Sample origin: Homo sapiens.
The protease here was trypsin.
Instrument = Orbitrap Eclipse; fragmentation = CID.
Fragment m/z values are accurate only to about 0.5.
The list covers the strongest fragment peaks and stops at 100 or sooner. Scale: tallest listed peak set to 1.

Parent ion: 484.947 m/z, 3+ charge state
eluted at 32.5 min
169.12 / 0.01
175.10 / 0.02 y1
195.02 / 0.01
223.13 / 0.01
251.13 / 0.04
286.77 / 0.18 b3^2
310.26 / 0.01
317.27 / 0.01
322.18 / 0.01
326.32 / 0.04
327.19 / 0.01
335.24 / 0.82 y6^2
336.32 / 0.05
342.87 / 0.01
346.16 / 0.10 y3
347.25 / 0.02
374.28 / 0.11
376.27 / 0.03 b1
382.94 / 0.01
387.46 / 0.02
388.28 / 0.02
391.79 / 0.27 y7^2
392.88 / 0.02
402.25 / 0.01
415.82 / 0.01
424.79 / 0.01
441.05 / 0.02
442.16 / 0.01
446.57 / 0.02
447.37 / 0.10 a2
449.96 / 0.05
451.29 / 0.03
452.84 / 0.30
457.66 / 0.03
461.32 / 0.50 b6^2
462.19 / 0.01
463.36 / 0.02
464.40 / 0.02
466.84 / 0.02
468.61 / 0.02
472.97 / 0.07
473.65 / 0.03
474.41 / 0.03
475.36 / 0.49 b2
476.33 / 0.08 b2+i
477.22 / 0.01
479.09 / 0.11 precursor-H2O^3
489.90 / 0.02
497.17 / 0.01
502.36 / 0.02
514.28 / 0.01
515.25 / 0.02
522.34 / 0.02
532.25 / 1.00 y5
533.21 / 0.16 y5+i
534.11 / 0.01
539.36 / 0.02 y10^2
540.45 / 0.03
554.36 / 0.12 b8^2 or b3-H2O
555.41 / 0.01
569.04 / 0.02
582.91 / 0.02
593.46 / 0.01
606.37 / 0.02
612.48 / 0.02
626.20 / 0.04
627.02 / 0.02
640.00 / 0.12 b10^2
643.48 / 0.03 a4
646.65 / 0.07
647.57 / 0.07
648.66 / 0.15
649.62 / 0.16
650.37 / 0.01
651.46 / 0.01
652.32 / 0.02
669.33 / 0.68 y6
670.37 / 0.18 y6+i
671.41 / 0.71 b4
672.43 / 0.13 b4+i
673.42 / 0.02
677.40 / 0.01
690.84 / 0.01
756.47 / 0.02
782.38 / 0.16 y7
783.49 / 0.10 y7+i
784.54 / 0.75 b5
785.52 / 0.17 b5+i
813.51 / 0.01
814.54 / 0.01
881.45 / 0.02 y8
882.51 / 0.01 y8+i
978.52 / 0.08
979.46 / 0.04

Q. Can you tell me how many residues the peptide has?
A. It contains 11 residues.

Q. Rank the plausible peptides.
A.
1. [+304.2071]-AVPVLHGEGNR, probability 99%

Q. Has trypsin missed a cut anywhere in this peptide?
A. No missed sites.

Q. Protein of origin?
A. Aryl-hydrocarbon-interacting protein-like 1 (AIPL1, Q9NZN9), residues 177 to 187.

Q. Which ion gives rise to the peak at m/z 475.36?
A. The ion observed at m/z 475.36 is b2. It represents the first 2 residues (AV), charge 1+.

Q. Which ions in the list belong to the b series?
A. b1, b2, b3, b4, b5, b6 and b10.